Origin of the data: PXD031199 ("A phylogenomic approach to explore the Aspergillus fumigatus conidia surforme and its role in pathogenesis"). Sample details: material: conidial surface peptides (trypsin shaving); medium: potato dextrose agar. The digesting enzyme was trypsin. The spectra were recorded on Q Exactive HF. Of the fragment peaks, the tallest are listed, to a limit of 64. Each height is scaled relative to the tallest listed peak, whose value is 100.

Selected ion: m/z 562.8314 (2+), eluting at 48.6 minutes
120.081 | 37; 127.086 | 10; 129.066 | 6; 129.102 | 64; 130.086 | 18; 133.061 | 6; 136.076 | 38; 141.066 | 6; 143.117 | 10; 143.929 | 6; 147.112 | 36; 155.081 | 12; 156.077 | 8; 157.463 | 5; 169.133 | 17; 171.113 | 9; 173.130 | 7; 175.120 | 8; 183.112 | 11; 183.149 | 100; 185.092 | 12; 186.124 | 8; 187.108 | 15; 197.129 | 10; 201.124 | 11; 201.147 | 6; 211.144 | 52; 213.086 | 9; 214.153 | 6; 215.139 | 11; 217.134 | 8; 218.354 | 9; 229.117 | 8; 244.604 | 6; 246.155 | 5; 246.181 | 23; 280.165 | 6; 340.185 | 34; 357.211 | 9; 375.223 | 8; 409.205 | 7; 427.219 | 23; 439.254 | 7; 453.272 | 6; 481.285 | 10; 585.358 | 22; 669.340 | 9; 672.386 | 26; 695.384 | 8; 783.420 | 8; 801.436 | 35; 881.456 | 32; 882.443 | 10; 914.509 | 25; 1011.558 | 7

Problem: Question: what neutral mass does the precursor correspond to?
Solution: With 1.00728 as the proton mass, (m/z − 1.00728) × 2 = 1123.648 Da.

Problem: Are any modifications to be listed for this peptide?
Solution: Modifications to report: none.

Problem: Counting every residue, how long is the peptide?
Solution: Peptide length = 10 residues.

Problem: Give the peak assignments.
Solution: 147.112: y1 +K, 246.181: y2 +V, 375.223: y3 +E, 585.358: y5 +PL, 672.386: y6 +S, 801.436: y7 +E, 914.509: y8 +L, 1011.558: y9 +P, 211.144: b2 +IP, 453.272: b4 +LE, 129.102: y1-H2O, 130.086: y1-NH3, 357.211: y3-H2O, 783.420: y7-H2O, 183.149: a2, 185.092: int. SP, 201.124: int. EV-CO, 229.117: int. EV, 340.185: int. PLE, 427.219: int. PLES, 439.254: int. PLEV

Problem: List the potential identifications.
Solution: IPLESPLEVK
Confidence: 99%

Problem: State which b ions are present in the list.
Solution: b2 and b4.

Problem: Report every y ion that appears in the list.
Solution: y1, y2, y3, y5, y6, y7, y8 and y9.

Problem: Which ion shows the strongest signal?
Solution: m/z 183.149 corresponds to a2, i.e. the first 2 residues (IP), charge 1+, minus CO.

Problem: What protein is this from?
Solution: Uncharacterized protein (NFIA_011830, A1D251, Neosartorya fischeri), residues 108 to 117.